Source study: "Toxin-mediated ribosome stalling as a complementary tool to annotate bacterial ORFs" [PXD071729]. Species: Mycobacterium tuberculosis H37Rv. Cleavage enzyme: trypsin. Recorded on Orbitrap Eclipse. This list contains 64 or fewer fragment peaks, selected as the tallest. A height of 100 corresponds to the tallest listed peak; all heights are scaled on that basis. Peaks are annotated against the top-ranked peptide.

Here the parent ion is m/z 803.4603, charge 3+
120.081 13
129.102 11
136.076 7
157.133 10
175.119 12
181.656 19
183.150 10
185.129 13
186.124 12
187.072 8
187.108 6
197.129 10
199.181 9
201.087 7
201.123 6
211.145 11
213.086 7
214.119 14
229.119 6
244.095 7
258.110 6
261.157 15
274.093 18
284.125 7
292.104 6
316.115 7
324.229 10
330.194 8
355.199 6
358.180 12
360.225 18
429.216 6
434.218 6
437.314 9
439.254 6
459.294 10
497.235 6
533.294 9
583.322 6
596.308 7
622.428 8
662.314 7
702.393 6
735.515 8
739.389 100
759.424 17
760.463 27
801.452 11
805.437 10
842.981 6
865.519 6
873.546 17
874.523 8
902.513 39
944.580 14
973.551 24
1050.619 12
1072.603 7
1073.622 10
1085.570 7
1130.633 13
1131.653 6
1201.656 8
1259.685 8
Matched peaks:
  129.102 y1-18
  186.124 b2
  258.110 internal GEA
  261.157 y2
  316.115 internal AED
  324.229 internal PLL
  360.225 y3
  437.314 internal PLLI
  459.294 y4
  622.428 b6
  735.515 b7
  759.424 b15-18^2
  760.463 y7
  873.546 y8
  944.580 y9
  1050.619 b10
  1073.622 y10
  1130.633 y11
  1259.685 y12
Ranking:
1. GKPLLIIAEDVEGEALSTLVVNK | 99%
Monoisotopic mass: 2407.3574 Da | Matched intensity: 31% | Bonds covered: 13 of 22 | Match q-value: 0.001 | Protein match: Chaperonin GroEL 2 (groEL2, P9WPE7) | Location: 242-264 | Taxon: Mycobacterium tuberculosis | Cleavage: one end was not made by the enzyme | Order not fixed by the main ion series: G1-K2, P3-I6, A8-D10, S17-L19, N22-K23